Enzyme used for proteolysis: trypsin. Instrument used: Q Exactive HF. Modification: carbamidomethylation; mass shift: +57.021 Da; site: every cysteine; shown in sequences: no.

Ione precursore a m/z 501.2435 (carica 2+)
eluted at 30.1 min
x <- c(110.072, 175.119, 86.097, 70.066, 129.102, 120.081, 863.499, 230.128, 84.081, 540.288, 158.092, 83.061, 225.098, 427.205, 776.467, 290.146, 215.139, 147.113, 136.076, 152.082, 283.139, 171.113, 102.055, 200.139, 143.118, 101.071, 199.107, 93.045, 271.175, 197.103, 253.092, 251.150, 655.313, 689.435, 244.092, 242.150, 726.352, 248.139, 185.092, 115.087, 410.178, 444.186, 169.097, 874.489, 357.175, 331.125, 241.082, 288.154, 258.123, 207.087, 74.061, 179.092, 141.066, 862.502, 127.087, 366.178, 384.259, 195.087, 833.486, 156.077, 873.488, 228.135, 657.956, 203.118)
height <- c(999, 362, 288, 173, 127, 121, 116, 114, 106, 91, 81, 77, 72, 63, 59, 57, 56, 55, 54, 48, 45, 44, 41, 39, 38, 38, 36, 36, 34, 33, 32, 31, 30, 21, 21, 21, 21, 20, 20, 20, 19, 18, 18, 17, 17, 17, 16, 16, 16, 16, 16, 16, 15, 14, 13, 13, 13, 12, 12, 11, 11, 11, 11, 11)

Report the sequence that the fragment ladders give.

The precursor is at m/z 501.2435, its charge is 2+, and its neutral mass is 1000.472 Da.

y fragments, read from the C-terminus, starting with one water and one proton (19.018):
y1 175.119: +156.101 = R
y2 290.146: +115.027 = D
y3 427.205: +137.059 = H
y4 540.288: +113.083 = L/I
y5 655.313: +115.025 = D
y6 726.352: +71.039 = A
Subtract the last y ion from the whole peptide (MH+): 275.13 = a gap that may be F + Q, or K + M(+15.99) (this step gives no order)

The steps fix [275.13 Da]ADLHDR, where a mass stands for residues that they leave open. L = Leu or Ile.

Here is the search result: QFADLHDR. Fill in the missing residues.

275.13 Da is QF, whose residues add up to 275.127.
Whole peptide: calculated 1000.473 Da, measured 1000.472.

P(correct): 0.99
Peak annotations: {"86.097": "Imm-L/I", "101.071": "a1", "110.072": "Imm-H", "120.081": "Imm-F", "158.092": "y1-NH3", "175.119": "y1", "225.098": "internal HD-CO", "248.139": "a2", "251.150": "internal LH", "253.092": "internal HD", "258.123": "b2-H2O", "290.146": "y2", "366.178": "internal DLH", "410.178": "y3-NH3", "427.205": "y3", "444.186": "b4-H2O", "540.288": "y4", "655.313": "y5", "726.352": "y6"}